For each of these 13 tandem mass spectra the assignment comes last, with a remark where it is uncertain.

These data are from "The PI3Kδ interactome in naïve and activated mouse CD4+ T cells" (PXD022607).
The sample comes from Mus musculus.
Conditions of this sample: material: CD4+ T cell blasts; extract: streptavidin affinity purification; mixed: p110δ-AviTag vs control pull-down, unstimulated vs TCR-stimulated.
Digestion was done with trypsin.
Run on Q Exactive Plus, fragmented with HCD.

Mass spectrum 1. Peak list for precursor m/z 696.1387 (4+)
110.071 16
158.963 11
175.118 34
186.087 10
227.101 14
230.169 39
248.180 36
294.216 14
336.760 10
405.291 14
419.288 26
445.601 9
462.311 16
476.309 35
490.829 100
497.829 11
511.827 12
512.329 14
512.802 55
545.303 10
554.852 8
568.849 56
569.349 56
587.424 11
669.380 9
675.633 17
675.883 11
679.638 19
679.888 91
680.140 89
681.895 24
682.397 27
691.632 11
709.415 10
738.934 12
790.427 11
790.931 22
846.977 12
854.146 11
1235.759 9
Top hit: [TMT6plex]-K[TMT6plex]IHNANPELTDGQIQAM[Oxidation]LRR at M+2, 85%
Mods: a TMT 6/10/11-plex tag on the N-terminus, a TMT 6/10/11-plex tag on K1 and oxidation on M17; Explained intensity: 57%; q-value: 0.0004
Labelled peaks: H immonium at 110.071; y1 at 175.118; cleaved tag at 230.169; b1 2+ at 294.216; b3 2+ at 419.288; b4 2+ at 476.309; b5 2+ at 511.827; b5 2+ iso1 at 512.329; b6 2+ at 568.849; b6 2+ iso1 at 569.349; b1 at 587.424; parent-CH4SO 4+ at 679.638; parent-CH4SO 4+ iso1 at 679.888; parent-CH4SO 4+ iso2 at 680.140; b8 2+ at 681.895; b8 2+ iso1 at 682.397; y6 at 790.427

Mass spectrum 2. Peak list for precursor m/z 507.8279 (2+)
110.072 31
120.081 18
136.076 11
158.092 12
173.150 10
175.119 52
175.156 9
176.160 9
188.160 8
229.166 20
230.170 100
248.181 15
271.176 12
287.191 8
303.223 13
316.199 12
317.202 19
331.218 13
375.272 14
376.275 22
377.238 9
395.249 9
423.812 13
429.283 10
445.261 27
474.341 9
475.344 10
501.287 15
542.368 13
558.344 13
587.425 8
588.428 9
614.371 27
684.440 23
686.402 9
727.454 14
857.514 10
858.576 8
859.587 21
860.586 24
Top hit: [TMT6plex]-GIVSRPR at M+1, 55% or [TMT6plex]-GDVILLR, 10%
The evidence is split between these peptides.
Labelled peaks for the leading candidate: y1-NH3 at 158.092; y1 at 175.119; cleaved tag at 230.170; b1 at 287.191; y5 at 614.371; y6 at 727.454

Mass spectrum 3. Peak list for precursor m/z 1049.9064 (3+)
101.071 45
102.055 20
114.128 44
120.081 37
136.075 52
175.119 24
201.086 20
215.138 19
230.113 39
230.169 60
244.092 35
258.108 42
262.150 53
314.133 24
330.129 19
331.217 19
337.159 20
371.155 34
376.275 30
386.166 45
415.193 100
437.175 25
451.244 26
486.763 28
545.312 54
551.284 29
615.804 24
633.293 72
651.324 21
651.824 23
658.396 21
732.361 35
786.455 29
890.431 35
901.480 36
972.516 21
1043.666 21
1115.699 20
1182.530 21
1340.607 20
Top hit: [TMT6plex]-TVDLQDAEEAVELVQYAYFK[TMT6plex]K[TMT6plex] at M+1, 85% or [TMT6plex]-TVDLQDAEEAVELVQ[Deamidated]YAYFK[TMT6plex]K[TMT6plex], 5%
The extra dalton could be deamidation or an isotope peak.
Mods: a TMT 6/10/11-plex tag on the N-terminus, a TMT 6/10/11-plex tag on K20 and a TMT 6/10/11-plex tag on K21; Explained intensity: 35%; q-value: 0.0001
Labelled peaks for the leading candidate: Q immonium at 101.071; E immonium at 102.055; F immonium at 120.081; Y immonium at 136.075; cleaved tag at 230.169; int. AEE at 330.129; b1 at 331.217; y1 at 376.275; b3 at 545.312; b4 at 658.396; b5 at 786.455; b6 at 901.480; b7 at 972.516; y4 at 1043.666

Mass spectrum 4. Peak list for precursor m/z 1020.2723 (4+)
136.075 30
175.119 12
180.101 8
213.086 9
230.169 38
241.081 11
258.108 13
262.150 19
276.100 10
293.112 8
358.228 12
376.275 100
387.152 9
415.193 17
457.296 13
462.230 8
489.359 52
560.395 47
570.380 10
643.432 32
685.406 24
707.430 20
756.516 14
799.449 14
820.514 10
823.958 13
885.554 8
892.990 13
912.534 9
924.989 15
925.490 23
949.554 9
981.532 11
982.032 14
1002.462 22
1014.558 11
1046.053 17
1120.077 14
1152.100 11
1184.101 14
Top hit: [TMT6plex]-QVLDNLTM[Dioxidation]EK[TMT6plex]SDLEMQYETLQEELM[Oxidation]ALK[TMT6plex], 20% or [TMT6plex]-QVLDNLTMEK[TMT6plex]SDLEM[Dioxidation]QYETLQEELM[Oxidation]ALK[TMT6plex], 15%
Too few site-determining ions to place the modification firmly.
Labelled peaks for the leading candidate: Y immonium at 136.075; cleaved tag at 230.169; int. QE at 258.108; int. YE at 293.112; b1 at 358.228; y1 at 376.275; int. QEE at 387.152; b2 at 457.296; y2 at 489.359; y3 at 560.395; b3 at 570.380; y4-CH4SO at 643.432; b4 at 685.406; y4 at 707.430; y5-CH4SO at 756.516; b5 at 799.449; y5 at 820.514; y6-CH4SO at 885.554; b6 at 912.534; y6 at 949.554

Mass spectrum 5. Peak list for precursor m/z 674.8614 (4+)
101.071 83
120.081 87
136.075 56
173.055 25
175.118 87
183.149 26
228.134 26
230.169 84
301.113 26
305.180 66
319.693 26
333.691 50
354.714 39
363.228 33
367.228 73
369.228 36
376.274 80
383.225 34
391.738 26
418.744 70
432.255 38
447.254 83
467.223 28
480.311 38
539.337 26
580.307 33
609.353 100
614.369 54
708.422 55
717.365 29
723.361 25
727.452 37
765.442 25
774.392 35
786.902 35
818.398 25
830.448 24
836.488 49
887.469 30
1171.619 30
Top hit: [TMT6plex]-HIEVQILGDQYGNILH[Carbamidomethyl]LYER, 60%
Labelled peaks: Q immonium at 101.071; Y immonium at 136.075; int. GD at 173.055; y1 at 175.118; int. VQ at 228.134; cleaved tag at 230.169; int. GDQ at 301.113; b3 2+ at 305.180; b4 2+ at 354.714; b1 at 367.228; b5 2+ at 418.744; y3 at 467.223; b2 at 480.311; y4 at 580.307; b3 at 609.353; b4 at 708.422; y11-NH3 2+ at 723.361; y5 at 774.392; b5 at 836.488; y6 at 887.469; y9 at 1171.619

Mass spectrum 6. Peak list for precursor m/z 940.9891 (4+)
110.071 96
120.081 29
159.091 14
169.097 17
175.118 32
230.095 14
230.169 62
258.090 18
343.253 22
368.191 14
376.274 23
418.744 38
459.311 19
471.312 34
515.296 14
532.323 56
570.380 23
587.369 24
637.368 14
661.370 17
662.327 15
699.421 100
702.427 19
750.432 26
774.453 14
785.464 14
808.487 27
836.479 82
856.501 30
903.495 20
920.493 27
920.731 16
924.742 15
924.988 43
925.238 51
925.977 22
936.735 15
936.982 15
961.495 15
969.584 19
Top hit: [TMT6plex]-SSSGLLEWDSK[TMT6plex]SDALETLGFLNHYQM[Oxidation]K[TMT6plex] at M+1, 55%
Labelled peaks: H immonium at 110.071; F immonium at 120.081; W immonium at 159.091; cleaved tag at 230.169; y1 at 376.274; y2-CH4SO at 459.311; y3-CH4SO at 587.369; b5 at 661.370; y4-CH4SO at 750.432; b6 at 774.453; b7 at 903.495; parent-CH4SO 4+ at 924.742; parent-CH4SO 4+ iso1 at 924.988; parent-CH4SO 4+ iso2 at 925.238; b13 2+ at 925.977; b14 2+ at 961.495

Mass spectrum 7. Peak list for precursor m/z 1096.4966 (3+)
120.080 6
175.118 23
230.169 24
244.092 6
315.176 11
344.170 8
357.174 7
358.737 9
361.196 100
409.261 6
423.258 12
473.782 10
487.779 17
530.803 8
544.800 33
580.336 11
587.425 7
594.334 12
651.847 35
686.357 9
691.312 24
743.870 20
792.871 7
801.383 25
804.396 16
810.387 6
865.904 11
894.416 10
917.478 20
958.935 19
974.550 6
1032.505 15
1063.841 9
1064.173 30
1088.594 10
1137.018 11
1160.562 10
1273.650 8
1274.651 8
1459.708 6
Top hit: [TMT6plex]-K[TMT6plex]EEENVDS[Phospho]DDEGELQDLLSQDWR, 99%
Mods: a TMT 6/10/11-plex tag on the N-terminus, a TMT 6/10/11-plex tag on K1 and phosphorylation on S8; Explained intensity: 90%; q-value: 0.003
Labelled peaks: y1 at 175.118; cleaved tag at 230.169; int. EN at 244.092; y2-NH3 at 344.170; int. LQD at 357.174; b2 2+ at 358.737; y2 at 361.196; b3 2+ at 423.258; b4 2+ at 487.779; b5 2+ at 544.800; b1 at 587.425; b6 2+ at 594.334; b7 2+ at 651.847; b8-H3PO4 2+ at 686.357; y5 at 691.312; b9-H3PO4 2+ at 743.870; b10-H3PO4 2+ at 801.383; y6 at 804.396; b11-H3PO4 2+ at 865.904; b12-H3PO4 2+ at 894.416; y7 at 917.478; b13-H3PO4 2+ at 958.935; b4 at 974.550; y8 at 1032.505; parent-H3PO4 3+ at 1063.841; parent-H3PO4 3+ iso1 at 1064.173; b5 at 1088.594; b16-H3PO4 2+ at 1137.018; y9 at 1160.562; y10 at 1273.650; y10 iso1 at 1274.651; y12 at 1459.708

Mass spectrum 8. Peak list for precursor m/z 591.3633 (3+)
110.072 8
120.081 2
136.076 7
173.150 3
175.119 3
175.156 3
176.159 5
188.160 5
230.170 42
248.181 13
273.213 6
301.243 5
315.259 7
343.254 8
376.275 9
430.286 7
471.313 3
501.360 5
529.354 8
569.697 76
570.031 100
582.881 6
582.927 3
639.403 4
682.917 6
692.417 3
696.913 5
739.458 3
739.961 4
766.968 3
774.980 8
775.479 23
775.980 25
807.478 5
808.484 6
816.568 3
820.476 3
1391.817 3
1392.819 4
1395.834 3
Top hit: [TMT6plex]-LSVYQAM[Oxidation]K[TMT6plex]K[TMT6plex] at M+1, 85%
Mods: a TMT 6/10/11-plex tag on the N-terminus, oxidation on M7, a TMT 6/10/11-plex tag on K8 and a TMT 6/10/11-plex tag on K9; Explained intensity: 63%; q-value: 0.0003
Labelled peaks: Y immonium at 136.076; cleaved tag at 230.170; a1 at 315.259; b1 at 343.254; y1 at 376.275; b2 at 430.286; a3 at 501.360; b3 at 529.354; parent-CH4SO 3+ at 569.697; parent-CH4SO 3+ iso1 at 570.031; b4 at 692.417; y3-CH4SO at 816.568; b5 at 820.476

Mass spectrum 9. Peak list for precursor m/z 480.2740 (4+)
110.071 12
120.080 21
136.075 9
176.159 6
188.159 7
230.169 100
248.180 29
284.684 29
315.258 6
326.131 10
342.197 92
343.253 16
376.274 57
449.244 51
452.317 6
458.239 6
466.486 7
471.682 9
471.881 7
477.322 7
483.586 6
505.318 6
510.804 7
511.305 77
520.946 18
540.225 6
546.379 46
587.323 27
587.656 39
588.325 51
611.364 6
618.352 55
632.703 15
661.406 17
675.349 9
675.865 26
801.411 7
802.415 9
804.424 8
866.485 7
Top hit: [TMT6plex]-GYVK[TMT6plex]DVDDGLK[TMT6plex] and a sodium ion in place of a proton (+21.982 Da), position not fixed by the fragments, 35%
Labelled peaks: Y immonium at 136.075; cleaved tag at 230.169; y4 2+ at 342.197; y1 at 376.274; y6 2+ at 449.244; b5 2+ at 511.305; y3 at 546.379; b7 2+ at 618.352

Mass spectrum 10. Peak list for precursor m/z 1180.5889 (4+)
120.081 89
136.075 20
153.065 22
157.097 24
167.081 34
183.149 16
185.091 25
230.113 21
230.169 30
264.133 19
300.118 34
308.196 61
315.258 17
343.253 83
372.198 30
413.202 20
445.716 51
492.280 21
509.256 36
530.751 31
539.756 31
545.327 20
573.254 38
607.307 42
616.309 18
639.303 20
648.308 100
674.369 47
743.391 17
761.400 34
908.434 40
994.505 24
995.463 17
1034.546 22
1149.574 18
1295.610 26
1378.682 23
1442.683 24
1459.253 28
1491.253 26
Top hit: [TMT6plex]-LW[Dioxidation]ESMSTQAFLPSPPLPSDILTYTELVLDDQGQLVHM[Oxidation]NR, 25% or [TMT6plex]-LWESM[Dioxidation]STQAFLPSPPLPSDILTYTELVLDDQGQLVHM[Oxidation]NR, 10%
Too few site-determining ions to place the modification firmly.
Labelled peaks for the leading candidate: F immonium at 120.081; Y immonium at 136.075; cleaved tag at 230.169; int. PSD at 300.118; int. PPL at 308.196; a1 at 315.258; b1 at 343.253; y3-CH4SO at 372.198; int. LPSD at 413.202; int. PSPPL at 492.280; y4-CH4SO at 509.256; y4 at 573.254; int. PPLPSD at 607.307; b5 at 908.434; b6 at 995.463; y9-CH4SO at 1034.546; y10-CH4SO at 1149.574; b9 at 1295.610; b10 at 1442.683

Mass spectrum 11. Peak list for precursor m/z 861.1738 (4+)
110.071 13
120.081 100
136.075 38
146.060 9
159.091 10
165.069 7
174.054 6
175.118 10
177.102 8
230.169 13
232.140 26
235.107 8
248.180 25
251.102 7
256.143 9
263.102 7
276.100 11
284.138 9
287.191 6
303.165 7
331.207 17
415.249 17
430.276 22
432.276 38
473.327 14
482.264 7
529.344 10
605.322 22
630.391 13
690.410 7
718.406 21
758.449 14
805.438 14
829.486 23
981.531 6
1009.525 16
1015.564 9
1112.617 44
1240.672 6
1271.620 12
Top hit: [TMT6plex]-GQW[Trp->Kynurenin]LSGFFDYGSFSEIM[Oxidation]QPWAQTVVVGR, 90%
Mods: a TMT 6/10/11-plex tag on the N-terminus, oxidation to kynurenine on W3 and oxidation on M17; Explained intensity: 79%; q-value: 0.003
Labelled peaks: F immonium at 120.081; Y immonium at 136.075; W immonium at 159.091; y1 at 175.118; cleaved tag at 230.169; y2 at 232.140; int. SF at 235.107; int. PW-CO at 256.143; int. FD at 263.102; int. M[Oxidation]Q at 276.100; int. PW at 284.138; b1 at 287.191; y3 at 331.207; b2 at 415.249; y4 at 430.276; y5 at 529.344; b3 at 605.322; y6 at 630.391; a4 at 690.410; b4 at 718.406; y7 at 758.449; b5 at 805.438; y8 at 829.486; a7 at 981.531; b7 at 1009.525; y9 at 1015.564; y10 at 1112.617; y11 at 1240.672; b9 at 1271.620

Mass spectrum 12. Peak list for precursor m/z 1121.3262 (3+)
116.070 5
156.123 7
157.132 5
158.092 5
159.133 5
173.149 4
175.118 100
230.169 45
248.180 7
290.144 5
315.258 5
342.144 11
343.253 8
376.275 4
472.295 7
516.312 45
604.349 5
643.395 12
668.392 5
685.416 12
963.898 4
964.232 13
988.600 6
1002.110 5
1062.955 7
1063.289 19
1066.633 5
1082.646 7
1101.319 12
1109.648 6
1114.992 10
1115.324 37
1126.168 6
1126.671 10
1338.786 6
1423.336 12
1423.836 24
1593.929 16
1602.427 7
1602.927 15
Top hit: [TMT6plex]-IEGRPGASLPPLNLK[TMT6plex]ELEK[TMT6plex]DLIDR at M+1, 90%
Mods: a TMT 6/10/11-plex tag on the N-terminus, a TMT 6/10/11-plex tag on K15 and a TMT 6/10/11-plex tag on K19; Explained intensity: 73%; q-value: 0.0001
Labelled peaks: y1-NH3 at 158.092; y1 at 175.118; cleaved tag at 230.169; y2 at 290.144; a1 at 315.258; b1 at 343.253; b2 at 472.295; y4 at 516.312; b10 2+ at 604.349; b4-NH3 at 668.392; b4 at 685.416; y22 3+ at 963.898; y22 3+ iso1 at 964.232; y6 at 988.600; parent-H2O 3+ at 1114.992; parent-NH3 3+ at 1115.324; y15 2+ at 1126.168; y15 2+ iso1 at 1126.671; y20 2+ at 1338.786; b20 2+ at 1423.336; b20 2+ iso1 at 1423.836; b23 2+ at 1593.929

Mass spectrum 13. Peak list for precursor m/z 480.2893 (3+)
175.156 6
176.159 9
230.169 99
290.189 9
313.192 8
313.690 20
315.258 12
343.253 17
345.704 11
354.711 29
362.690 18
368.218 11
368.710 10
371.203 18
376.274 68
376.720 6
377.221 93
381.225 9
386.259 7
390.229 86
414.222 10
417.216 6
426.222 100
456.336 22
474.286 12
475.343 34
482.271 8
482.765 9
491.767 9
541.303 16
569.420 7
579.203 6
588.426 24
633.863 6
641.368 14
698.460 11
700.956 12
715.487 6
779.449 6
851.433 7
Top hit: [TMT6plex]-LLLEDLVK[TMT6plex] with a calcium ion in place of two protons (+37.947 Da) (unlocalised), 90%
Labelled peaks: cleaved tag at 230.169; a1 at 315.258; b1 at 343.253; y4-NH3 2+ at 362.690; y4 2+ at 371.203; y1 at 376.274; b2 at 456.336; parent-H2O 3+ at 474.286; y2 at 475.343; b3 at 569.420; y3 at 588.426; b4 at 698.460; b5 at 851.433